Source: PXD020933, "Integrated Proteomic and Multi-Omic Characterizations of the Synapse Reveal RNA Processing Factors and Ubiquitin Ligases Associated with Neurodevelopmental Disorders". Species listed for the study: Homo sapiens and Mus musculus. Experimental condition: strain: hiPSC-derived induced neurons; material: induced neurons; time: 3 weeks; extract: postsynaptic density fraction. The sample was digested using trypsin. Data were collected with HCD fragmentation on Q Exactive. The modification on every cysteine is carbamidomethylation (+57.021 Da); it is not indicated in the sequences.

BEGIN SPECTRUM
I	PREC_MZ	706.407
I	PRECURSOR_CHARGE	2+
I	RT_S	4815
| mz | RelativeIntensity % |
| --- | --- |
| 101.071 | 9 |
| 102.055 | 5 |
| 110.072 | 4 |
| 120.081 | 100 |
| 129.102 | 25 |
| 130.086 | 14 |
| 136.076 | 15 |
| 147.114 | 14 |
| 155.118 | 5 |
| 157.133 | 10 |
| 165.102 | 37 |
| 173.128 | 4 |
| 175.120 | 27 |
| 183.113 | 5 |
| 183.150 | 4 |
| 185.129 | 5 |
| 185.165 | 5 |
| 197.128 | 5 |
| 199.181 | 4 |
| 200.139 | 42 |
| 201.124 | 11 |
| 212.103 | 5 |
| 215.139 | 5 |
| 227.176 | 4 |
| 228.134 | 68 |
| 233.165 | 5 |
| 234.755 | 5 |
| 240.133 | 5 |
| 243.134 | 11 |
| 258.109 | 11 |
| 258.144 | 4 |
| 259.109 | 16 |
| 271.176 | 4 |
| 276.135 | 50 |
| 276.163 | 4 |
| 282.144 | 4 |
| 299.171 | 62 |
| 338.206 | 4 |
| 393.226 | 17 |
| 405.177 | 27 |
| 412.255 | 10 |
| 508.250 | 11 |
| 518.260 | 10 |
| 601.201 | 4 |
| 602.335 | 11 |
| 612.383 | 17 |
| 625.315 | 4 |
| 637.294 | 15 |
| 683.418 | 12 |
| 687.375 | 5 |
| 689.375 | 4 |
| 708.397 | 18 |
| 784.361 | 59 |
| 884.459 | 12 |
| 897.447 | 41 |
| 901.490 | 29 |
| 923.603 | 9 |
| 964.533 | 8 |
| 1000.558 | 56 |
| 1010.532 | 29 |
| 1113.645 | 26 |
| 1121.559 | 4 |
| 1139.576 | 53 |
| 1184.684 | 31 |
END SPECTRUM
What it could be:
  NLAIVW(diox)APNLLR (45%)
  NLALVW(diox)APNLLR (45%)
Precursor neutral mass: 1410.799 Da
Annotated peaks (best match): y1 175.12 | a2 200.14 | b2 228.13 | a3 271.18 | b3-NH3 282.14 | b3 299.17 | b4 412.26 | y5 612.38 | y6 683.42 | y7-NH3 884.46 | y7 901.49 | y8 1000.56 | y9 1113.65 | y10 1184.68